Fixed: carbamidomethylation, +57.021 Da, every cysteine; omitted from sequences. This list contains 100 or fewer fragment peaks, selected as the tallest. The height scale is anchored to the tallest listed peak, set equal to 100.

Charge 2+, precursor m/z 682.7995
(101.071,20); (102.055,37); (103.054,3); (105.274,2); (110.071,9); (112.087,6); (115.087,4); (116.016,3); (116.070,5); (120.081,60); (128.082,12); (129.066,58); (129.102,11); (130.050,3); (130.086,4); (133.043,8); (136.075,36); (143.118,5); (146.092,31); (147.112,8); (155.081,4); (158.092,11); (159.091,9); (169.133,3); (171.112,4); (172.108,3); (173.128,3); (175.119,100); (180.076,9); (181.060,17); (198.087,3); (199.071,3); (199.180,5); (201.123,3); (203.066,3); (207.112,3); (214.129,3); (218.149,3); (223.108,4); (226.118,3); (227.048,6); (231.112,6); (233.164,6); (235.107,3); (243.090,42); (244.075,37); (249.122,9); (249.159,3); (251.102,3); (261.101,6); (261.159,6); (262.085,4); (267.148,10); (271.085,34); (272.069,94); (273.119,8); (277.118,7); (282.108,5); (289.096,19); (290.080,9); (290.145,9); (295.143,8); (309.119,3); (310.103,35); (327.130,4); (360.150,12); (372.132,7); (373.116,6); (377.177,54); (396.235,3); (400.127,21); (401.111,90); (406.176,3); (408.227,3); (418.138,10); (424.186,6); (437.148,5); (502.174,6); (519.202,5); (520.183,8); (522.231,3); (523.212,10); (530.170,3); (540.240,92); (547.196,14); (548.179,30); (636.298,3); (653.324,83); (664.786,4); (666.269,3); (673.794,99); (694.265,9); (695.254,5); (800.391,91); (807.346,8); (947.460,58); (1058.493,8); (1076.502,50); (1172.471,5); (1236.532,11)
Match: QCEFFLYSDR
Reliability: 0.99
Other contenders: -
Formula: C61H85N15O19S; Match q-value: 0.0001; From protein: Pyruvate carboxyltransferase (Cthe_3157, A3DK73); Neutral mass: 1363.584 Da
Fragment ions: a1 = 101.07; imm E = 102.06; imm R-NH3 = 112.09; imm F = 120.08; imm C(cam) = 133.04; imm Y = 136.08; y1-NH3 = 158.09; y1 = 175.12; internal SD = 203.07; internal YS-CO = 223.11; internal FL-CO = 233.16; internal EF-CO = 249.12; internal YS = 251.10; a2 = 261.10; internal FL = 261.16; internal CE-CO = 262.09; internal FF-CO = 267.15; b2-H2O = 271.09; b2-NH3 = 272.07; y2-NH3 = 273.12; internal EF = 277.12; b2 = 289.10; internal CE = 290.08; y2 = 290.15; internal FF = 295.14; y3-NH3 = 360.15; y3 = 377.18; b3-H2O = 400.13; b3-NH3 = 401.11; internal EFF-H2O = 406.18; internal FFL = 408.23; b3 = 418.14; internal EFF = 424.19; internal CEF = 437.15; y4-H2O = 522.23; y4-NH3 = 523.21; y4 = 540.24; b4-H2O = 547.20; b4-NH3 = 548.18; y5-NH3 = 636.30; y5 = 653.32; prec-H2O++ = 673.79; b5-H2O = 694.27; b5-NH3 = 695.25; y6 = 800.39; b6-H2O = 807.35; y7 = 947.46; y8-H2O = 1058.49; y8 = 1076.50; b9-H2O = 1172.47; y9 = 1236.53

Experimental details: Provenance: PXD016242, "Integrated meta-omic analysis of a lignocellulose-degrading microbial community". Sample details: organism: SEM1b microbial consortium (Ruminiclostridium thermocellum, Coprothermobacter proteolyticus, Methanothermobacter thermautotrophicus and others); material: cells from culture; medium: spruce cellulose medium; time: 18 h. The proteins had been digested by trypsin. Fragmentation: HCD; instrument: Q Exactive.